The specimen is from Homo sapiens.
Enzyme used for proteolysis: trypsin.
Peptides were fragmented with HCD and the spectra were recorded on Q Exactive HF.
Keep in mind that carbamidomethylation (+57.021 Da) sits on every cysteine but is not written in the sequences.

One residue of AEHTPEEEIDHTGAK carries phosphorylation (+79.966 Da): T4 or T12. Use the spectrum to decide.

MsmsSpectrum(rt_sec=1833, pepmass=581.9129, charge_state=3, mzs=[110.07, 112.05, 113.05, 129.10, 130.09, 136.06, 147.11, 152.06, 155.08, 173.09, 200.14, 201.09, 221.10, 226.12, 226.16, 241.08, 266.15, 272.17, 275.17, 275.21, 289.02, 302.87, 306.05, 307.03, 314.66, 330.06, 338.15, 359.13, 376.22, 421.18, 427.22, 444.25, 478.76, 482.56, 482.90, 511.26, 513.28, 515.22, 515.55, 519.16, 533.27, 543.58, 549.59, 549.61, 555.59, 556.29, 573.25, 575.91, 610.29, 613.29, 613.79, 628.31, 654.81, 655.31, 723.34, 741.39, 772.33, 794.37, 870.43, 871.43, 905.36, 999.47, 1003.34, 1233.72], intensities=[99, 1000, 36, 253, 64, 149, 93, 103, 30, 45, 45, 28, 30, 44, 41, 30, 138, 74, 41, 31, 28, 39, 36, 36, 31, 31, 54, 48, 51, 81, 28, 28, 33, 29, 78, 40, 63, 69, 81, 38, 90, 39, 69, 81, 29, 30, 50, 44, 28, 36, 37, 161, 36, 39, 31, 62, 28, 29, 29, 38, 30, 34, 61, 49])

Supporting ion data: y5 at 513.28, y6 at 628.31 and y7 at 741.39. Fit: T4, not T12. The answer is T4, corresponding to AEHT[+79.9663]PEEEIDHTGAK.

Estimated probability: 99%
Peak identities:
147.11 → y1
275.17 → y3
376.22 → y4
513.28 → y5
628.31 → y6
314.66 → y6++
741.39 → y7
870.43 → y8
999.47 → y9
613.29 → y11++
772.33 → y13++
515.22 → y13+++
201.09 → b2
338.15 → b3
519.16 → b4
1003.34 → b8
129.10 → y1-H2O
130.09 → y1-NH3
200.14 → y2-H2O
610.29 → y6-H2O
654.81 → y12-H3PO4++
723.34 → y13-H3PO4++
421.18 → b4-H3PO4
905.36 → b8-H3PO4
173.09 → a2
575.91 → parent-H2O+++
110.07 → immonium H
515.55 → y13+++ iso1
613.79 → y11++ iso1
655.31 → y12-H3PO4++ iso1